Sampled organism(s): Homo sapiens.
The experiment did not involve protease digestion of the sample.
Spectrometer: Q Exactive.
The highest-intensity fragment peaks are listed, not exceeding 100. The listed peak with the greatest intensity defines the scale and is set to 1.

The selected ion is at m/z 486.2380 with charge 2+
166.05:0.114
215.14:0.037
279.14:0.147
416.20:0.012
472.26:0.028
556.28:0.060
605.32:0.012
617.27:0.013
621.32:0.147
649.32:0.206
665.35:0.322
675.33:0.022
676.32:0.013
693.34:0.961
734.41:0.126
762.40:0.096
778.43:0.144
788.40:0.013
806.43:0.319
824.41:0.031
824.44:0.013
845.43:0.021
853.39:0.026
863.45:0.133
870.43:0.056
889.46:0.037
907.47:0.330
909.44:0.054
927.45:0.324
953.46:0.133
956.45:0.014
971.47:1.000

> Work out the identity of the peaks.
166.05: y1, 279.14: y2, 416.20: y3, 617.27: y6, 870.43: y8, 556.28: b6, 693.34: b7, 806.43: b8, 215.14: y2-CH4SO, 853.39: y8-NH3, 675.33: b7-H2O, 676.32: b7-NH3, 665.35: a7, 778.43: a8, 971.47: prec

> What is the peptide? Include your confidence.
TPRSGGHLM[+15.9949], near certain

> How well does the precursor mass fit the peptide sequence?
Using the theoretical m/z of 486.2400, one obtains an error of -4.1 ppm.